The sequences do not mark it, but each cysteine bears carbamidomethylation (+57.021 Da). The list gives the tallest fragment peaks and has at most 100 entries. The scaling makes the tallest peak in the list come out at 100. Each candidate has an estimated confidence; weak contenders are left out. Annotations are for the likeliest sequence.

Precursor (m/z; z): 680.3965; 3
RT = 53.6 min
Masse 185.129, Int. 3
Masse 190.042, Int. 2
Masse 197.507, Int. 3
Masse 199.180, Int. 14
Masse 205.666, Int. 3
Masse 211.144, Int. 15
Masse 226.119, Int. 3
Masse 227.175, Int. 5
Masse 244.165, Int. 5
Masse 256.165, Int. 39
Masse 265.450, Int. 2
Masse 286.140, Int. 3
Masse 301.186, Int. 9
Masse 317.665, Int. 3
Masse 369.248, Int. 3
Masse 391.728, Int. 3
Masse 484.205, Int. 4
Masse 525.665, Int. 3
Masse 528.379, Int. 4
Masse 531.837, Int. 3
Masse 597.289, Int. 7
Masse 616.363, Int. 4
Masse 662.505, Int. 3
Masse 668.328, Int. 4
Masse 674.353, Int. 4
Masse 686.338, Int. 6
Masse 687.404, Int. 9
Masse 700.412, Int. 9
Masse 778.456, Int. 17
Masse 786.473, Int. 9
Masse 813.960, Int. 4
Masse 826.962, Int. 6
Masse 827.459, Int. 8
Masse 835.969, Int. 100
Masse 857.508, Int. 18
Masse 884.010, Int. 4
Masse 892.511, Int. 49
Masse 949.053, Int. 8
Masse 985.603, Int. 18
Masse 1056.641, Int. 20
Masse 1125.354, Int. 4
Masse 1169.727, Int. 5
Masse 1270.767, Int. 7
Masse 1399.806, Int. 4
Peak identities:
| m/z | ion |
|---|---|
| 244.165 | y2 |
| 301.186 | y3 |
| 616.363 | y6 |
| 687.404 | y7 |
| 786.473 | y8 |
| 857.508 | y9 |
| 985.603 | y10 |
| 1056.641 | y11 |
| 1169.727 | y12 |
| 1270.767 | y13 |
| 1399.806 | y14 |
| 700.412 | y14++ |
| 778.456 | y16++ |
| 835.969 | y17++ |
| 892.511 | y18++ |
| 949.053 | y19++ |
| 256.165 | b3 |
| 369.248 | b4 |
| 826.962 | y17-H2O++ |
| 827.459 | y17-NH3++ |
| 185.129 | AL internal |
| 199.180 | LL-CO internal |
| 227.175 | LL internal |
| 286.140 | LN(+0.98)G internal |
Top candidate: AALLN(+0.98)GVETLAKAVATTLGPK
Estimated probability: 99%
Protein match: Mitochondrial heat shock protein 60-like protein (CTHT_0006080, G0RYB3)
Location: 40-60
Precursor neutral mass: 2038.168 Da
Order taken from the database: G6-V7, T16-L18, P20-K21

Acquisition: Biological source: Thermochaetoides thermophila. The sample: material: purified mitochondrial complex I. Proteins were digested with trypsin. Note that the data were acquired on Orbitrap Fusion Lumos with HCD fragmentation.